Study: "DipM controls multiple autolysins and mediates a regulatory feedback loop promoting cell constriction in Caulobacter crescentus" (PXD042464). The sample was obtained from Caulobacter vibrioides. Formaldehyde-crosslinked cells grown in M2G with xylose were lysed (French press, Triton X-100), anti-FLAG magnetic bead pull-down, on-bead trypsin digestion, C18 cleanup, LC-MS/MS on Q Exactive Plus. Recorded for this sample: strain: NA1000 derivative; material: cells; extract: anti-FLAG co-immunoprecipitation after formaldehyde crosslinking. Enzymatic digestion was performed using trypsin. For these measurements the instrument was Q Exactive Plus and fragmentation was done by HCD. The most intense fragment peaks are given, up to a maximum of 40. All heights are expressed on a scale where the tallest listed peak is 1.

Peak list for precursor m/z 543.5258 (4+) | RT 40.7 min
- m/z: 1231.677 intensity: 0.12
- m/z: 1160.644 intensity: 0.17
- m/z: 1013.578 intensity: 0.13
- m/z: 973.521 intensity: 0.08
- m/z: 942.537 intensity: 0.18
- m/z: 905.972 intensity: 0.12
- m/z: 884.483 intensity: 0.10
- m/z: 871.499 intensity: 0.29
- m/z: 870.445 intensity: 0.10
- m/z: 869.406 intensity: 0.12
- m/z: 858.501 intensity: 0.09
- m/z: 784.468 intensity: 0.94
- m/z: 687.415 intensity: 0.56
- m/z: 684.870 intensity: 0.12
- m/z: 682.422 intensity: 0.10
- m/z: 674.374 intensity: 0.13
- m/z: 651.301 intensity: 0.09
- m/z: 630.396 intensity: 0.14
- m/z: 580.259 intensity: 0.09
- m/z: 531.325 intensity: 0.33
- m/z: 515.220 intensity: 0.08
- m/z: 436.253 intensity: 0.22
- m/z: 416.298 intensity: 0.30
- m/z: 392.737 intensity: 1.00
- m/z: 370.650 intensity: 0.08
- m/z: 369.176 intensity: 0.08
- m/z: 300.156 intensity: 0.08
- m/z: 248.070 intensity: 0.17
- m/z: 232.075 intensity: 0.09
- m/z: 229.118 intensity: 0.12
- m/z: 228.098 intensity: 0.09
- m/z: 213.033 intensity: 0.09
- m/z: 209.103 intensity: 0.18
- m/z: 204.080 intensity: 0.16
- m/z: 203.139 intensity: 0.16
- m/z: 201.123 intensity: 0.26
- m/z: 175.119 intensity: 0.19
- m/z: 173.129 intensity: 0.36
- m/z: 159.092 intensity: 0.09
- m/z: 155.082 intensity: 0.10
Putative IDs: {"LSC[+57.0215]ANWAHAFAASPGVDKLR": "99%"}
PTMs: carbamidomethylation on C3; Precursor error: -0.0 ppm; Intensity explained: 81%; Bonds covered: 15 of 19; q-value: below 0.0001; Organism: Caulobacter vibrioides; Neutral mass: 2170.074 Da
Matched peaks: 392.737 = y7++; 784.468 = y7; 687.415 = y6; 173.129 = a2; 531.325 = y4; 416.298 = y3; 871.499 = y8; 201.123 = b2; 436.253 = y8++; 175.119 = y1; 209.103 = internal-AH; 942.537 = y9; 248.070 = internal-SC[+57.0215]; 1160.644 = y11; 204.080 = internal-C[+57.0215]A-CO; 630.396 = y5; 1013.578 = y10; 684.870 = y13++; 905.972 = y17++; 1231.677 = y12; 155.082 = internal-PG; 870.445 = y16++; 232.075 = internal-C[+57.0215]A; 159.092 = imm W; 369.176 = internal-PGVD